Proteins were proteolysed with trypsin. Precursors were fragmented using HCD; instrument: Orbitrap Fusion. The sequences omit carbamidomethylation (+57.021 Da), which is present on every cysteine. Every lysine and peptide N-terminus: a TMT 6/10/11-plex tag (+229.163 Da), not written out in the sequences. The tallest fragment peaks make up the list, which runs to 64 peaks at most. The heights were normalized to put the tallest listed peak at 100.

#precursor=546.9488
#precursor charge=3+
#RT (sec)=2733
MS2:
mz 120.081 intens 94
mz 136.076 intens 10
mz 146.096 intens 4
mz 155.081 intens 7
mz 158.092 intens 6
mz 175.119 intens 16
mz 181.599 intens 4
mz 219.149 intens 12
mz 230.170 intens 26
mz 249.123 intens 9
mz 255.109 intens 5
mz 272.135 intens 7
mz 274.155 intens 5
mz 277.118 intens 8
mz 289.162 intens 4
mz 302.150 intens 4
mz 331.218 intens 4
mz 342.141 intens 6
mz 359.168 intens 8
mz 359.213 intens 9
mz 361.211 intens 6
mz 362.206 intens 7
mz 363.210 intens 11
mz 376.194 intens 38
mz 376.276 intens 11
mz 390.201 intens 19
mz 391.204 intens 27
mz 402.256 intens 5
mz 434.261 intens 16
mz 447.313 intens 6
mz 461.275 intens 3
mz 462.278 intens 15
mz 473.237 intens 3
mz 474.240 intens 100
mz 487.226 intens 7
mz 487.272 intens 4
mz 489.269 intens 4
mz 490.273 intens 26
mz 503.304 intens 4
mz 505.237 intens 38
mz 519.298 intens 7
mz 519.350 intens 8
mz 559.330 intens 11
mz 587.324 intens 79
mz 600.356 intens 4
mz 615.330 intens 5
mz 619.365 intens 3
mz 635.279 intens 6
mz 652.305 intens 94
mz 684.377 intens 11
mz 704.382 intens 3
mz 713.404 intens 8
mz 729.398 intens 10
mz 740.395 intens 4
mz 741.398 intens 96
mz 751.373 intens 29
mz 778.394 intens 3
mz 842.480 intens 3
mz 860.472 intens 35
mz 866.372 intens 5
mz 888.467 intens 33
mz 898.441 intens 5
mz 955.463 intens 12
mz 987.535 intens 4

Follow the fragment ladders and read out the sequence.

Converting the precursor at m/z 546.9488 (3+) to neutral mass gives 1637.825 Da.

y series | from C-terminus | start H2O + H+ (19.018):
y1 175.119: +156.101 = R
y2 289.162: +114.043 = N
y3 376.194: +87.032 = S
y4 505.237: +129.043 = E
y5 652.305: +147.068 = F
y6 751.373: +99.068 = V
y7 898.441: +147.068 = F
y8 955.463: +57.022 = G
Subtracting the last y ion from MH+: 683.37 = an unassigned stretch

b-ion series, N-terminus onward, starting at 1.007 (a proton):
b1 359.213: +358.206 = E with the terminal +229.16
b2 474.240: +115.027 = D
b3 587.324: +113.084 = L/I
b4 684.377: +97.053 = P
b5 741.398: +57.021 = G
b6 888.467: +147.069 = F
b7 987.535: +99.068 = V

matched_peptide = EDLPGFVFESNR; calculated_mass = 1637.825 Da. The masses do not tell L from I, so that choice is not read from the ladders.

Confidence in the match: 99%
Explained peaks: {"y(1) +R": 175.119, "y(2) +N": 289.162, "y(3) +S": 376.194, "y(4) +E": 505.237, "y(5) +F": 652.305, "y(6) +V": 751.373, "y(7) +F": 898.441, "y(8) +G": 955.463, "b(1) +E": 359.213, "b(2) +D": 474.240, "b(3) +L": 587.324, "b(4) +P": 684.377, "b(5) +G": 741.398, "b(6) +F": 888.467, "b(7) +V": 987.535, "y(1)-NH3": 158.092, "y(2)-NH3": 272.135, "y(3)-NH3": 359.168, "y(4)-H2O": 487.226, "y(5)-NH3": 635.279, "a(1)": 331.218, "a(3)": 559.330, "a(5)": 713.404, "a(6)": 860.472, "internal PG": 155.081, "internal FE-CO": 249.123, "internal FE": 277.118, "internal PGF": 302.150, "imm F": 120.081, "whole tag": 230.170}